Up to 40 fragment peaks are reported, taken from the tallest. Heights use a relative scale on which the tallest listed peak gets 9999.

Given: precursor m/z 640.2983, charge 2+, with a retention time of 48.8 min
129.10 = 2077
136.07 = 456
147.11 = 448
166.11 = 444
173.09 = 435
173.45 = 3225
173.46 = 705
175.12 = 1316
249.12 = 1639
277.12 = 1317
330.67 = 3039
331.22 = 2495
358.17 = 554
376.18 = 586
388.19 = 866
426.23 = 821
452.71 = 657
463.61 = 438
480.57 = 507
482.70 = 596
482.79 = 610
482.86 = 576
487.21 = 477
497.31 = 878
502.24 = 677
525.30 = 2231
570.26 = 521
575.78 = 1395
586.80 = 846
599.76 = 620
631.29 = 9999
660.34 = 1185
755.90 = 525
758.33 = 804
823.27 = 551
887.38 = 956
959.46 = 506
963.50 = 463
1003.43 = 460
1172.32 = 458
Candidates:
- EFVEDEAERR | 99%
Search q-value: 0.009
Protein match: HAD hydrolase, family IA, variant 3 (CLOSTASPAR_01002, C0CVJ9)
Position in protein: 24-33
Residues whose order the peaks leave open: E6-E8
Assignments: 175.12 = y1, 249.12 = a2, 277.12 = b2, 330.67 = y5²⁺, 331.22 = y2, 358.17 = b3-H2O, 376.18 = b3, 388.19 = y6²⁺, 452.71 = y7²⁺, 487.21 = b4-H2O, 502.24 = y8²⁺, 575.78 = y9²⁺, 631.29 = parent-H2O²⁺, 660.34 = y5, 758.33 = y6-NH3, 887.38 = y7-NH3

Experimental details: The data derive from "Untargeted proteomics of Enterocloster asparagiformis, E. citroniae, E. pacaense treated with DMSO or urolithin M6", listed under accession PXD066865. The sample: material: cell lysate; treatment: vehicle (DMSO); time: 4 h. The proteins had been digested by trypsin. Run on Orbitrap Fusion.